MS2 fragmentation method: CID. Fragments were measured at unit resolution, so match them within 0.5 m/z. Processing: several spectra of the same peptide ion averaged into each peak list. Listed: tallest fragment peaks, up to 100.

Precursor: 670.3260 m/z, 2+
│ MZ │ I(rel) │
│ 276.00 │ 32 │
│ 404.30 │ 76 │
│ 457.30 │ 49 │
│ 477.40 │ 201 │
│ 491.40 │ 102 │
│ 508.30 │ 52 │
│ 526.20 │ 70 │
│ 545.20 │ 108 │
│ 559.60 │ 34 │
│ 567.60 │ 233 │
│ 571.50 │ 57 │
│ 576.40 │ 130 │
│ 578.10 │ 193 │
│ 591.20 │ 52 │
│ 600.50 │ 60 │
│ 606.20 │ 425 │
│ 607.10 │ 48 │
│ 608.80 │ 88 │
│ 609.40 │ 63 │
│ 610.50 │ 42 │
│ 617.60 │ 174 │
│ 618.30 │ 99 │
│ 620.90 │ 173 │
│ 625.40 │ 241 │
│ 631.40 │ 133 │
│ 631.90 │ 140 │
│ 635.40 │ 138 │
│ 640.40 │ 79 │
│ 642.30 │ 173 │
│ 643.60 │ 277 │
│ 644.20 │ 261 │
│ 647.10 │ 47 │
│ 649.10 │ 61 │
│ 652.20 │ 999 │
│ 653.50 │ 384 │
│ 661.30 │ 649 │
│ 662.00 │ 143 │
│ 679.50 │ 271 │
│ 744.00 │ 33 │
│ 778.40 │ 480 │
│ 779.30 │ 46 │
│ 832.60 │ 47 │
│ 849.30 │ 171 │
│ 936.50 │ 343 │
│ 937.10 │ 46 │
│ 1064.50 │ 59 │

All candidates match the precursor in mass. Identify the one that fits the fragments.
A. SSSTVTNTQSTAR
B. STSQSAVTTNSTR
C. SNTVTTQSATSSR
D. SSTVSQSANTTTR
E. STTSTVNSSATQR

Candidate B, STSQSAVTTNSTR.

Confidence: 99%
Assigned peaks: y4 at 477.40, y5 +T at 578.10, y6 +T at 679.50, y7 +V at 778.40, y8 +A at 849.30, y9 +S at 936.50, y11++ +SQ at 576.40, b4 at 404.30, b5 +S at 491.40, b6-NH3 at 545.20, b7-NH3 at 644.20, y7 iso1 at 779.30